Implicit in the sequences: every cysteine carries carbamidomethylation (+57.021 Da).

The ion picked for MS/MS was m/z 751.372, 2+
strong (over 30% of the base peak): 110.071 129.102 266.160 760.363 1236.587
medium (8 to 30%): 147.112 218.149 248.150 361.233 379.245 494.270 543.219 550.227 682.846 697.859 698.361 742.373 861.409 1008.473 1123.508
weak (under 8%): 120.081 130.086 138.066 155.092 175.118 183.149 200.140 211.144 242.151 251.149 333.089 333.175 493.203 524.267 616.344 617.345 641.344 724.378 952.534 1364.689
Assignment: HKLDFTPIGCDAK, 0.99
Calculated monoisotopic mass: 1500.7395 Da; Backbone bonds with an ion: 11 of 12; Protein match: Aryl hydrocarbon receptor (AHR, P35869); Order not shown by the fragments: P7-I8
Peaks accounted for:
110.071 imm H
120.081 imm F
129.102 y1-H2O
130.086 y1-NH3
147.112 y1
183.149 internal-PI-CO
200.140 y2-H2O
211.144 internal-PI
218.149 y2
248.150 b2-H2O
266.160 b2
333.175 y3
361.233 b3-H2O
379.245 b3
493.203 y4
494.270 b4
543.219 internal-PIGCD
550.227 y5
641.344 b5
682.846 y12++
724.378 b6-H2O
742.373 precursor-H2O++
760.363 y7
861.409 y8
1008.473 y9
1123.508 y10
1236.587 y11
1364.689 y12

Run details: Source species: Homo sapiens. Fragmentation method: HCD.